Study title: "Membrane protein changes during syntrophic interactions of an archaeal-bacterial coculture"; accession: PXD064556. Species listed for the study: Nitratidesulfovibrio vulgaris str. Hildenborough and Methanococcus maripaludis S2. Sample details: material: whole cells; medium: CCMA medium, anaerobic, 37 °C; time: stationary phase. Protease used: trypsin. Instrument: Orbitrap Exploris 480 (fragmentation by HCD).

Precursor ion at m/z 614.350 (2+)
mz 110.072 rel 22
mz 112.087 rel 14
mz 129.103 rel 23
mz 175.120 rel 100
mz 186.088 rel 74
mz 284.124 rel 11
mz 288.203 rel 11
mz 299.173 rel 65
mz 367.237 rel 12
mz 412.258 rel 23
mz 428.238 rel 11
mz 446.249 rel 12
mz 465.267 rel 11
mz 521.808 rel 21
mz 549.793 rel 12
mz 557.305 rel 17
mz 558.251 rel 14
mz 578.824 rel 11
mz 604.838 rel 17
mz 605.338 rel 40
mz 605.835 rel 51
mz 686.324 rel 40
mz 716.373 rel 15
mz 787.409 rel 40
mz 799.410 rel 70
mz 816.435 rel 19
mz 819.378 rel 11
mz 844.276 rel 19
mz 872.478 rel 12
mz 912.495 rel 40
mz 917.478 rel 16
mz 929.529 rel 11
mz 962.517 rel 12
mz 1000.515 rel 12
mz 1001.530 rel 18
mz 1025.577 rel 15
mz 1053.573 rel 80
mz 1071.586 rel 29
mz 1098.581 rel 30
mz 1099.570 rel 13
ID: ANLLLQERDR [99%]
Monoisotopic mass: 1226.6731 Da
Cleavages seen: 6 of 9
Source protein: glycogen phosphorylase (DVU_2349, Q729K1)
Protein positions: 513-522
Measured neutral mass: 1226.685 Da
Fragment matches:
mz 110.072 rel 22 assignment unassigned
mz 112.087 rel 14 assignment immonium R-NH3
mz 129.103 rel 23 assignment unassigned
mz 175.120 rel 100 assignment y1+
mz 186.088 rel 74 assignment b2+
mz 284.124 rel 11 assignment unassigned
mz 288.203 rel 11 assignment unassigned
mz 299.173 rel 65 assignment b3+
mz 367.237 rel 12 assignment unassigned
mz 412.258 rel 23 assignment b4+
mz 428.238 rel 11 assignment y3-H2O+
mz 446.249 rel 12 assignment y3+
mz 465.267 rel 11 assignment y7++
mz 521.808 rel 21 assignment y8++
mz 549.793 rel 12 assignment unassigned
mz 557.305 rel 17 assignment unassigned
mz 558.251 rel 14 assignment unassigned
mz 578.824 rel 11 assignment y9++
mz 604.838 rel 17 assignment unassigned
mz 605.338 rel 40 assignment precursor-H2O++
mz 605.835 rel 51 assignment precursor-NH3++
mz 686.324 rel 40 assignment y5-NH3+
mz 716.373 rel 15 assignment unassigned
mz 787.409 rel 40 assignment unassigned
mz 799.410 rel 70 assignment y6-NH3+
mz 816.435 rel 19 assignment y6+
mz 819.378 rel 11 assignment unassigned
mz 844.276 rel 19 assignment unassigned
mz 872.478 rel 12 assignment unassigned
mz 912.495 rel 40 assignment y7-NH3+
mz 917.478 rel 16 assignment unassigned
mz 929.529 rel 11 assignment unassigned
mz 962.517 rel 12 assignment unassigned
mz 1000.515 rel 12 assignment unassigned
mz 1001.530 rel 18 assignment unassigned
mz 1025.577 rel 15 assignment y8-NH3+
mz 1053.573 rel 80 assignment b9+
mz 1071.586 rel 29 assignment unassigned
mz 1098.581 rel 30 assignment unassigned
mz 1099.570 rel 13 assignment unassigned